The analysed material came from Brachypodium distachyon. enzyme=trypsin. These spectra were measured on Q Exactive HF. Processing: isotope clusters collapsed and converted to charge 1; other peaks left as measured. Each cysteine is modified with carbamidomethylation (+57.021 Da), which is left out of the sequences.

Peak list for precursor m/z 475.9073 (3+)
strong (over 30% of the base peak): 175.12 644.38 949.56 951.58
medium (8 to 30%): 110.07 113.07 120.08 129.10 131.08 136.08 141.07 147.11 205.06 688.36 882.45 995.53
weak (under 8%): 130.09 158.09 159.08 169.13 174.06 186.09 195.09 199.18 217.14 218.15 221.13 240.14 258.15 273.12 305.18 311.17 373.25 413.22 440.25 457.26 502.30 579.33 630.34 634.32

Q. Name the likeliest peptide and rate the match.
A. GTSGQLGHGEIVDR, 0.99

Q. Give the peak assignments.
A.
imm(H)	110.07
a2	131.08
b2-H2O	141.07
y1-NH3	158.09
b2	159.08
y1	175.12
y2-NH3	273.12
y7++	413.22
y4	502.30
y12++	634.32
y6	688.36
y8	882.45
y9	995.53

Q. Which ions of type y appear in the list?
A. y1, y4, y6, y7, y8, y9 and y12.

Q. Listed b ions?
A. b2.

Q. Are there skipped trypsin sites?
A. No.

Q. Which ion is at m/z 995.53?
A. The m/z 995.53 peak is y9, meaning the last 9 residues (LGHGEIVDR), charge 1+.